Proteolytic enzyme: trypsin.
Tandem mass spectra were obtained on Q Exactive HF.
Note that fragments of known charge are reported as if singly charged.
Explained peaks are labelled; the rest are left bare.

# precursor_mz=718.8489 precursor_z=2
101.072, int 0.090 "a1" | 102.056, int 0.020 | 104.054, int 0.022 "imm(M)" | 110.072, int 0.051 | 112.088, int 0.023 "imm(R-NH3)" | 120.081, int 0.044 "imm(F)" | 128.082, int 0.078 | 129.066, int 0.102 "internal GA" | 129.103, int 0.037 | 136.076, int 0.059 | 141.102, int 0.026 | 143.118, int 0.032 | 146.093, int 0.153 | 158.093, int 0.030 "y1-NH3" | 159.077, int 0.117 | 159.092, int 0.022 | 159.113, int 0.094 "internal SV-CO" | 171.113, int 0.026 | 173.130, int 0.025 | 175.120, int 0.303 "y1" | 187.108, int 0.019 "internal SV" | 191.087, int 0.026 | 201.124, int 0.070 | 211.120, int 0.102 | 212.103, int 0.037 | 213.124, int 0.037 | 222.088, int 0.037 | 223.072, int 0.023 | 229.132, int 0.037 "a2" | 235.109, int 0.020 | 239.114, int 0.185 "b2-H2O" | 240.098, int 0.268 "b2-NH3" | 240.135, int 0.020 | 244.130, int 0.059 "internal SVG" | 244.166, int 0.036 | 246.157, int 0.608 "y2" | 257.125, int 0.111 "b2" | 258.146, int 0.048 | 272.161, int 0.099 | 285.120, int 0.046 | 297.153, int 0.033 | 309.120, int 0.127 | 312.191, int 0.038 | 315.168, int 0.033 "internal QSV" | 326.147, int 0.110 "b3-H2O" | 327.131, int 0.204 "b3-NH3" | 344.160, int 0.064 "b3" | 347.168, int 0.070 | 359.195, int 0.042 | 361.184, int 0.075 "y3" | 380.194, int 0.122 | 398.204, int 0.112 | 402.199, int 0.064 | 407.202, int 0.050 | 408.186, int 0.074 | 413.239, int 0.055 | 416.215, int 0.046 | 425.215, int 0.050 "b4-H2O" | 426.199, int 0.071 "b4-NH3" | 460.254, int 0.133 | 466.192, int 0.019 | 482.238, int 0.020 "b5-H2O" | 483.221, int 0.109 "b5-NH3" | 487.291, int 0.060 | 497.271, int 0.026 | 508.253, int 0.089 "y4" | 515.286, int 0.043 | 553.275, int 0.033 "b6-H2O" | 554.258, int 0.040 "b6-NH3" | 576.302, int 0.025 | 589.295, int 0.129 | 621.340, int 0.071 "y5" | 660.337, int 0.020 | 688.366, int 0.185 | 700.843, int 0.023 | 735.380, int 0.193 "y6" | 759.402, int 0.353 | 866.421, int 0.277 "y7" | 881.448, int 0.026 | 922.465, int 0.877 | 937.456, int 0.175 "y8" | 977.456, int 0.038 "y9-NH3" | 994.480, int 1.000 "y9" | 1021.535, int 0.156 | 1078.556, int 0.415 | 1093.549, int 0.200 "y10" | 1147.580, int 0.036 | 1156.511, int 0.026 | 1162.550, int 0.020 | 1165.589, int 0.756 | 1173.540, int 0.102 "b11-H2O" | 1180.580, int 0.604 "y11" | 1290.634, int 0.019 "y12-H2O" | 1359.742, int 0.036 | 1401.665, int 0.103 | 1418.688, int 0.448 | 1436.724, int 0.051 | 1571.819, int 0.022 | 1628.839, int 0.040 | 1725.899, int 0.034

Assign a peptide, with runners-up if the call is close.
QQSVGAMNLFDAR
Confidence: 0.99